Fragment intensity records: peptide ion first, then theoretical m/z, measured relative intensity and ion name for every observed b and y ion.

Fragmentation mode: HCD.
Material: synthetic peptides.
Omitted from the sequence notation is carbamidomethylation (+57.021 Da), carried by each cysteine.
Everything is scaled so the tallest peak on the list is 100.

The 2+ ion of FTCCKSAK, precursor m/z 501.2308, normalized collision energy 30
147.11 ... 26 y1
218.15 ... 6 y2
249.12 ... 26 b2
305.18 ... 17 y3
377.17 ... 36 y6^2
427.70 ... 77 y7^2
433.28 ... 8 y4
569.18 ... 2 b4
593.31 ... 32 y5
753.34 ... 100 y6
784.31 ... 2 b6
854.39 ... 45 y7

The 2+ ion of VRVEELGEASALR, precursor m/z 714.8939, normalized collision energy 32
175.12 ... 100 y1
256.18 ... 30 b2
288.20 ... 6 y2
355.25 ... 5 b3
359.24 ... 6 y3
446.27 ... 8 y4
456.74 ... 14 b8^2
484.29 ... 31 b4
492.26 ... 9 b9^2
517.31 ... 56 y5
535.78 ... 6 b10^2
613.33 ... 34 b5
646.35 ... 8 y6
665.36 ... 12 y12^2
703.37 ... 61 y7
726.41 ... 11 b6
783.44 ... 9 b7
816.46 ... 58 y8
912.48 ... 55 b8
945.50 ... 42 y9
983.52 ... 14 b9
1070.55 ... 16 b10
1074.54 ... 41 y10
1141.58 ... 41 b11
1173.61 ... 73 y11
1254.67 ... 27 b12

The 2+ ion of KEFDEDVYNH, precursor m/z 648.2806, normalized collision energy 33
156.08 ... 100 y1
258.14 ... 9 b2
270.12 ... 37 y2
405.21 ... 6 b3
433.18 ... 21 y3
520.24 ... 7 b4
532.25 ... 8 y4
647.28 ... 5 y5
649.28 ... 3 b5
764.31 ... 11 b6
776.32 ... 6 y6
863.38 ... 10 b7
891.35 ... 7 y7
1026.44 ... 4 b8
1038.42 ... 10 y8
1140.48 ... 3 b9
1167.46 ... 5 y9

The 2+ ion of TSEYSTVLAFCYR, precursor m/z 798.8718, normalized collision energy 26
175.12 ... 4 y1
189.09 ... 10 b2
318.13 ... 22 b3
338.18 ... 6 y2
481.19 ... 12 b4
498.21 ... 18 y3
568.22 ... 5 b5
640.31 ... 2 y10^2
645.28 ... 45 y4
669.27 ... 4 b6
716.32 ... 66 y5
768.34 ... 3 b7
829.40 ... 100 y6
928.47 ... 35 y7
1029.52 ... 36 y8
1116.55 ... 58 y9
1279.61 ... 34 y10
1408.66 ... 8 y11

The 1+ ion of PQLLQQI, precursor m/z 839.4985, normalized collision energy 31
132.10 ... 2 y1
226.12 ... 71 b2
260.16 ... 8 y2
339.20 ... 100 b3
388.22 ... 7 y3
452.29 ... 33 b4
501.30 ... 3 y4
580.35 ... 20 b5
614.39 ... 3 y5
708.40 ... 12 b6

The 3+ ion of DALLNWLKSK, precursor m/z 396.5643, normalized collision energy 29
147.11 ... 9 y1
187.07 ... 58 b2
234.14 ... 42 y2
300.16 ... 4 b3
331.21 ... 7 y5^2
362.24 ... 42 y3
388.23 ... 23 y6^2
444.77 ... 40 y7^2
475.32 ... 46 y4
501.31 ... 18 y8^2
661.40 ... 60 y5
775.45 ... 100 y6
888.53 ... 21 y7

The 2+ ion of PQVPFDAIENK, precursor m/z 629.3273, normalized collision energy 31
147.11 ... 11 y1
226.12 ... 100 b2
261.16 ... 9 y2
325.19 ... 37 b3
390.20 ... 6 y3
467.24 ... 6 y8^2
503.28 ... 5 y4
516.77 ... 1 y9^2
574.32 ... 9 y5
684.34 ... 2 b6
689.35 ... 4 y6
755.37 ... 2 b7
836.41 ... 4 y7
868.46 ... 1 b8
933.47 ... 72 y8
997.50 ... 3 b9
1032.54 ... 20 y9
1111.54 ... 1 b10
1160.59 ... 3 y10

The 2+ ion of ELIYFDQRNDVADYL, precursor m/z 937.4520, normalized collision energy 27
132.10 ... 4 y1
243.13 ... 100 b2
295.17 ... 52 y2
356.22 ... 39 b3
410.19 ... 6 y3
519.28 ... 10 b4
647.81 ... 13 b10^2
697.34 ... 7 b11^2
790.37 ... 25 b13^2
965.47 ... 8 y8
1065.54 ... 6 b8
1093.53 ... 13 y9
1208.55 ... 23 y10
1294.61 ... 23 b10
1355.62 ... 28 y11
1393.67 ... 33 b11
1464.71 ... 24 b12
1518.69 ... 34 y12
1579.74 ... 35 b13
1631.77 ... 9 y13

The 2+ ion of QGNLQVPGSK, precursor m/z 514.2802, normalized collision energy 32
147.11 ... 4 y1
186.09 ... 5 b2
234.14 ... 6 y2
291.17 ... 8 y3
300.13 ... 5 b3
388.22 ... 100 y4
413.21 ... 6 b4
487.29 ... 25 y5
615.35 ... 12 y6
728.43 ... 6 y7
842.47 ... 5 y8
899.49 ... 5 y9

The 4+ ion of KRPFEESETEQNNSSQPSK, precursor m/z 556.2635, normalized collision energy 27
147.11 ... 11 y1
166.10 ... 8 y3^2
234.14 ... 14 y2
285.20 ... 7 b2
331.20 ... 99 y3
374.19 ... 4 y7^2
394.21 ... 11 b6^2
411.86 ... 8 b10^3
431.21 ... 6 y8^2
437.72 ... 12 b7^2
459.26 ... 9 y4
495.24 ... 7 y9^2
502.25 ... 37 b8^2
530.58 ... 12 b13^3
546.29 ... 61 y5
552.77 ... 49 b9^2
559.59 ... 23 b14^3
617.29 ... 100 b10^2
633.32 ... 90 y6
681.32 ... 64 b11^2
738.34 ... 52 b12^2
747.36 ... 51 y7
795.36 ... 13 b13^2
861.41 ... 24 y8
946.42 ... 6 b16^2
989.46 ... 5 y9
1003.48 ... 8 b8

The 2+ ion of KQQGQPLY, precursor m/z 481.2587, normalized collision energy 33
182.08 ... 26 y1
257.16 ... 17 b2
285.65 ... 12 b5^2
295.17 ... 6 y2
334.18 ... 5 b6^2
385.22 ... 5 b3
392.22 ... 15 y3
442.24 ... 10 b4
570.30 ... 100 b5
780.44 ... 10 b7

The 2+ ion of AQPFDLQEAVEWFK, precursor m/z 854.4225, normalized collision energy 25
200.10 ... 14 b2
294.18 ... 2 y2
480.26 ... 2 y3
609.30 ... 4 y4
672.34 ... 1 b6
708.37 ... 2 y5
754.87 ... 100 y12^2
779.41 ... 3 y6
908.45 ... 4 y7
1036.51 ... 4 y8
1149.59 ... 3 y9
1264.62 ... 5 y10
1411.69 ... 2 y11
1508.74 ... 20 y12

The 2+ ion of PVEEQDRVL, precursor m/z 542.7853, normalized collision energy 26
197.13 ... 41 b2
326.17 ... 14 b3
387.27 ... 6 y3
427.70 ... 12 b7^2
455.21 ... 8 b4
477.24 ... 24 b8^2
502.30 ... 8 y4
583.27 ... 2 b5
630.36 ... 14 y5
698.30 ... 2 b6
759.40 ... 24 y6
854.40 ... 4 b7
888.44 ... 100 y7
987.51 ... 24 y8

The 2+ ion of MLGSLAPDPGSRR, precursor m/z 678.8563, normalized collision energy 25
175.12 ... 7 y1
245.13 ... 2 b2
389.19 ... 2 b4
392.71 ... 1 y7^2
502.27 ... 4 b5
528.28 ... 2 y10^2
556.79 ... 2 y11^2
572.33 ... 100 y5
573.31 ... 17 b6
613.34 ... 2 y12^2
670.36 ... 10 b7
784.41 ... 3 y7
785.39 ... 44 b8
1182.59 ... 2 b12